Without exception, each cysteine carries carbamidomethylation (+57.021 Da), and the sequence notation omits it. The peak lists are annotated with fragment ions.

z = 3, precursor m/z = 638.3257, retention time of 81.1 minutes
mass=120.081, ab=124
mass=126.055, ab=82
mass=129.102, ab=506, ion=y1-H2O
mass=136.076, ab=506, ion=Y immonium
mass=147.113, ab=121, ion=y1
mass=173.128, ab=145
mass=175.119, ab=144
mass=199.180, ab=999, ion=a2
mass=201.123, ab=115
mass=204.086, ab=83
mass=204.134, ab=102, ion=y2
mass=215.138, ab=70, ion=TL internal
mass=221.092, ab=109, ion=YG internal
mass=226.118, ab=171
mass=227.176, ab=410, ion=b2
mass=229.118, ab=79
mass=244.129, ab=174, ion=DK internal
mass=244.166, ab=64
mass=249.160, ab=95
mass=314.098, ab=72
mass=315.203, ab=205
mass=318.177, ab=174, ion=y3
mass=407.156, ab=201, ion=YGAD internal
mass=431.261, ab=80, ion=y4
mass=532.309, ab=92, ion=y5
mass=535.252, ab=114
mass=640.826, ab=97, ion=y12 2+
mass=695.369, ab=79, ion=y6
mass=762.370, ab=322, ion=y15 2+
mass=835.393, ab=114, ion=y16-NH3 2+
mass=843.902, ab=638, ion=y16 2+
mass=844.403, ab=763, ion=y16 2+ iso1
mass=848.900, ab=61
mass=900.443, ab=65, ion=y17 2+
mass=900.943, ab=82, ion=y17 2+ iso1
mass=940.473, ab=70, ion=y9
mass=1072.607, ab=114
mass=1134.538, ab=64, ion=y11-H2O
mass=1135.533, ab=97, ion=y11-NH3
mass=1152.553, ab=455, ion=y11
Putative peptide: LLYGADKPDSGTYTLNGK [confident]
Mods: none | Formula: C85H133N21O29 | Precursor error: -1.3 ppm | Explained intensity: 79% | Cleavages seen: 12 of 17 | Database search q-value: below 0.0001 | Precursor neutral mass: 1911.955 Da | Stretches of unproven order: G4-D6, P8-D9, S10-T12

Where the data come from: Label-free metaproteomics of stool microbes from healthy volunteers and ulcerative colitis patients, run in parallel with 16S rRNA sequencing, to find proteins differing between the groups. A subset of samples was also enriched with a biotinylated fluorophosphonate probe to profile active serine hydrolases. Sample conditions: organism: human gut microbiota; material: fecal microbes (stool). Digestion of the proteins employed trypsin. Mass spectrometer Orbitrap Fusion, fragmentation HCD.